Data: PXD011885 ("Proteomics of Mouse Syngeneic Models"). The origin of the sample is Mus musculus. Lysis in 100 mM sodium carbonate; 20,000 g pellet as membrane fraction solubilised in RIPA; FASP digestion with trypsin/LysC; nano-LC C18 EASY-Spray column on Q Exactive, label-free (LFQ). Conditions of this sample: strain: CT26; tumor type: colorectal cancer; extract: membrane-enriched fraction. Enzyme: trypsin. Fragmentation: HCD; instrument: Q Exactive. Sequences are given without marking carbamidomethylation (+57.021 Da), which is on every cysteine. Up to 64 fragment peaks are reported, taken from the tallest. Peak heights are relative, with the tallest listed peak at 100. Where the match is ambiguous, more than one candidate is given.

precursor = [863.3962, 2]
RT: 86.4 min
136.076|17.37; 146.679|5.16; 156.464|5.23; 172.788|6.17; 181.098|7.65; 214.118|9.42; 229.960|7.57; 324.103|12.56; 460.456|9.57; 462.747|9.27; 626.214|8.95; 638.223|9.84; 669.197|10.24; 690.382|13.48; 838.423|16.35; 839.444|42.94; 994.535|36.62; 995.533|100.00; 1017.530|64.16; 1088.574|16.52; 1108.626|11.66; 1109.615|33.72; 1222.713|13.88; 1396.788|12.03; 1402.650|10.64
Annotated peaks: [(1017.530, "y9"), (136.076, "imm Y"), (1088.574, "y10"), (690.382, "y6"), (324.103, "b2"), (638.223, "b5")]
Assignment: YCNEAAPETPLDFAK (90%)
Chemical formula: C76H112N18O26S
Mass error: +3.6 ppm
Matched intensity: 27%
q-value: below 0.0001
Source protein: Nucleolar complex protein 3 homolog (Noc3l, Q8VI84)
Position in protein: 778-792
Precursor neutral mass: 1724.778 Da
Residues whose order the peaks leave open: Y1-C2, N3-A5, P7-T9, P10-K15